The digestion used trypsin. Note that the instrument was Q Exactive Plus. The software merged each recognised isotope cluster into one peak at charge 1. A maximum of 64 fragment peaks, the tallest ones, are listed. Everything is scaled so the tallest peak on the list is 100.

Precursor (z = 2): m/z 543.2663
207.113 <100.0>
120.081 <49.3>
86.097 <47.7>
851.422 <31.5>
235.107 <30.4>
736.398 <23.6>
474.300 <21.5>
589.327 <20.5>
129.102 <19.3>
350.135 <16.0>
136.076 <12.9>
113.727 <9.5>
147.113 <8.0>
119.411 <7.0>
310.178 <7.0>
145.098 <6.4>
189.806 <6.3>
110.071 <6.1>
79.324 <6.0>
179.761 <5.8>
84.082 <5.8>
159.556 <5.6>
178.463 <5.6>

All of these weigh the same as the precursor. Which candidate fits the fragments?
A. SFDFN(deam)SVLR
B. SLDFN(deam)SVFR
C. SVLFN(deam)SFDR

A
Matched b and y fragment ions: 6 for A, 0 for B and 0 for C.

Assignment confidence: secure, 99%
Peak assignments:
86.097 imm. L/I
120.081 imm. F
207.113 a2
235.107 b2
350.135 b3
474.300 y4
589.327 y5
736.398 y6
851.422 y7